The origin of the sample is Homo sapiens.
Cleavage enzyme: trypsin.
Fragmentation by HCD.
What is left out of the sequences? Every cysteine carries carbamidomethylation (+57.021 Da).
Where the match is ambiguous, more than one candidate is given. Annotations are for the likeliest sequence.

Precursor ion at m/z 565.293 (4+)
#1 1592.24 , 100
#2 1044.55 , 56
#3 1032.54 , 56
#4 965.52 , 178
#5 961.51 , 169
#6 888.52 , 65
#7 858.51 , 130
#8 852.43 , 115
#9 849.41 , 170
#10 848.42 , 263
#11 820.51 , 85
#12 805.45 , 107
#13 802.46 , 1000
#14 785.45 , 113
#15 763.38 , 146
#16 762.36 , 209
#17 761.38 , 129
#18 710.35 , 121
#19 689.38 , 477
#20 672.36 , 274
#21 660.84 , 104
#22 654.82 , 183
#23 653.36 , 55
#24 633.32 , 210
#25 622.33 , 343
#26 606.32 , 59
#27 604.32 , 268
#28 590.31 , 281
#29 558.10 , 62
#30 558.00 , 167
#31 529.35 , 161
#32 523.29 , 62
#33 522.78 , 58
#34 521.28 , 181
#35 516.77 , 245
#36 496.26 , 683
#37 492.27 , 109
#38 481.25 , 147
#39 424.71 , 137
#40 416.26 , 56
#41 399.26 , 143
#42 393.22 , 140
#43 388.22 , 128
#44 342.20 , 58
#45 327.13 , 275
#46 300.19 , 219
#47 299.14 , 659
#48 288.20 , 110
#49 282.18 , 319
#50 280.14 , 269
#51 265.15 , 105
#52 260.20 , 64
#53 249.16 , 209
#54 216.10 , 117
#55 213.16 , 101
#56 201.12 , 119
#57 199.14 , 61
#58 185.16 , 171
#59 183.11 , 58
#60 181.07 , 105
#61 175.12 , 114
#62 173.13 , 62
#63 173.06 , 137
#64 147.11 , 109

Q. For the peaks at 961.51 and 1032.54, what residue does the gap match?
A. The gap amounts to 71.03; the matching residue is alanine (A) at residue mass 71.04.

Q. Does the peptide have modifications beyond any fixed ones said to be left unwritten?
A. The answer is yes: carbamylation on the N-terminus.

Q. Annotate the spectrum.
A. 496.26: y4 | 622.33: b5 | 590.31: y10(2+) | 280.14: b2 | 604.32: b5-18 | 848.42: y7 | 516.77: y9(2+) | 633.32: y5 | 762.36: y13(2+) | 654.82: y11(2+) | 521.28: b4 | 961.51: y8 | 481.25: y8(2+) | 393.22: b3 | 424.71: y7(2+) | 761.38: y6 | 710.35: y12-17(2+) | 175.12: y1 | 181.07: b1 | 1032.54: y9

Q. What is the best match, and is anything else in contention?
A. (carb)-HVIQTLSQEFALSQHPHSR
P(correct): 99%